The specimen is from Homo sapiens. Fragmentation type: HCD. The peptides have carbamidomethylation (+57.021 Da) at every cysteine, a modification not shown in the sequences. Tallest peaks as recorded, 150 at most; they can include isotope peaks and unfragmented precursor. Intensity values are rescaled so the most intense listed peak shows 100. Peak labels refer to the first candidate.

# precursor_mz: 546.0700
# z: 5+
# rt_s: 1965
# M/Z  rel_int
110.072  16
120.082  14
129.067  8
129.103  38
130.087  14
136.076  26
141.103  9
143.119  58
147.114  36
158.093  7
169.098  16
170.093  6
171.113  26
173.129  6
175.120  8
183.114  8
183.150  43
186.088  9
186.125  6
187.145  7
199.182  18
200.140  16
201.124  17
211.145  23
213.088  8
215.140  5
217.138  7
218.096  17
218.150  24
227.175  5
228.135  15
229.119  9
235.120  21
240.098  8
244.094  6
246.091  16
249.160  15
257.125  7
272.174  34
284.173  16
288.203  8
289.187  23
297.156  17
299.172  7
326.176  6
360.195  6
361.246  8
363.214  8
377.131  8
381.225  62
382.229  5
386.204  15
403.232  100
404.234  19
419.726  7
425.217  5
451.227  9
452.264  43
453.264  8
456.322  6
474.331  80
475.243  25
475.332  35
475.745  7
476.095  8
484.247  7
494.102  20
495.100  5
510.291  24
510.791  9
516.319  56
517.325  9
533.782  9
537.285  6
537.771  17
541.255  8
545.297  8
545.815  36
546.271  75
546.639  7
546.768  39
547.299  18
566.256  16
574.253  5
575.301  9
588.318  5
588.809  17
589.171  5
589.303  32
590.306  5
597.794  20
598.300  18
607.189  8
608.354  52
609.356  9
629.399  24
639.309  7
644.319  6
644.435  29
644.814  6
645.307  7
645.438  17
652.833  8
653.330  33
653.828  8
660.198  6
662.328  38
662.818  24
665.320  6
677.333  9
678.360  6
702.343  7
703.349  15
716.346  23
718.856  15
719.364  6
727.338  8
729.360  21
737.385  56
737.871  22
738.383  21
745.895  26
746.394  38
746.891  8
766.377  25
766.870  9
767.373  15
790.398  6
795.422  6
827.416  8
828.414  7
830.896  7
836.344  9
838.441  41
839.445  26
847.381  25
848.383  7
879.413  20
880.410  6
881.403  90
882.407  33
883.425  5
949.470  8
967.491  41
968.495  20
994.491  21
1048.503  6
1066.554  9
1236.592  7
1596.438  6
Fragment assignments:
147.11: y1 +K
284.17: y2 +H
381.23: y3 +P
452.26: y4 +A
608.35: y6 +GV
838.44: y8 +TE
419.73: y8²⁺
967.49: y9 +E
484.25: y9²⁺
1066.55: y10 +V
533.78: y10²⁺
745.90: y14²⁺
830.90: b15²⁺
129.10: y1-H2O
130.09: y1-NH3
363.21: y3-H2O
360.20: y7-H2O²⁺
949.47: y9-H2O
475.24: y9-H2O²⁺
588.81: y11-H2O²⁺
589.30: y11-NH3²⁺
652.83: y12-H2O²⁺
653.33: y12-NH3²⁺
228.14: GVA internal
297.16: PAQ internal
425.22: PAQQ internal
110.07: Imm-H
382.23: y3 M+1
453.26: y4 M+1
475.75: y9-H2O²⁺ M+1
609.36: y6 M+1
653.83: y12-NH3²⁺ M+1
746.39: y14²⁺ M+1
746.89: y14²⁺ M+2
839.45: y8 M+1
968.50: y9 M+1
Top candidate: PVSM(ox)ETKSSCLPAQQVETEGVAPHK [90%]
Modifications: oxidation on M4
Theoretical neutral mass: 2725.3051 Da
Explained intensity: 27%
Cleavages seen: 9 of 24
Protein match: Little elongation complex subunit 2 (ICE2, Q659A1)
Species: Homo sapiens
Neutral mass: 2725.314 Da
Residues the ladder does not order: P1-L11, P12-Q15, T18-E19, G20-V21